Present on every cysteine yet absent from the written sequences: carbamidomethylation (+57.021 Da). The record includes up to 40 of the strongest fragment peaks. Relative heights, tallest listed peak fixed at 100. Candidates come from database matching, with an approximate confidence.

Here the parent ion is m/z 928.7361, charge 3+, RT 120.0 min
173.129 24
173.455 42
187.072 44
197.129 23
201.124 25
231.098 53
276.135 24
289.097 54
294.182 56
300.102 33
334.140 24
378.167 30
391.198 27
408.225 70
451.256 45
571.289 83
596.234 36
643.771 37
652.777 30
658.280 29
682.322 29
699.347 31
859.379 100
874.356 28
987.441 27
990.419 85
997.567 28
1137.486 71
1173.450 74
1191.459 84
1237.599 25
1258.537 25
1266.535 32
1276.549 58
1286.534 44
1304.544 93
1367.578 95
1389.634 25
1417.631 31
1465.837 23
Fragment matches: 294.18 [y2], 408.23 [y3], 571.29 [y4], 699.35 [y5], 859.38 [y6], 990.42 [y7], 1137.49 [y8], 1266.54 [y9], 1367.58 [y10], 187.07 [b2], 1191.46 [b10], 596.23 [b10 2+], 1304.54 [b11], 652.78 [b11 2+], 1417.63 [b12], 391.20 [y3-NH3], 682.32 [y5-NH3], 300.10 [b3-H2O], 1173.45 [b10-H2O], 1286.53 [b11-H2O], 643.77 [b11-H2O 2+], 1276.55 [a11], 1389.63 [a12], 231.10 [internal TE], 289.10 [internal CQ], 378.17 [internal TEF]
Peptide candidates:
- EGMSEEERENLITEFMCQYNFK - 99%
PTMs: only the fixed ones
Chemical formula: C118H178N30O42S3
Theoretical neutral mass: 2783.1877 Da
Error: -0.4 ppm
Matched intensity: 78%
Bonds covered: 12 of 21
From protein: Tetratricopeptide repeat protein (HMPREF0397_0379, D5RAZ4)
Position in protein: 22-43
Stretches of unproven order: E1-G2, M3-N10, F21-K22

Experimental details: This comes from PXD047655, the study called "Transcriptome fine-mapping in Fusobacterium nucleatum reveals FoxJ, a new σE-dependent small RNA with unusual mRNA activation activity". Taxonomy: Fusobacterium nucleatum subsp. nucleatum ATCC 23726. Sample details: strain: ATCC 23726; material: cells; genome: NZ_CP028109.1. Proteins were cut into peptides with trypsin. Instrument: Orbitrap Fusion; fragmentation: HCD.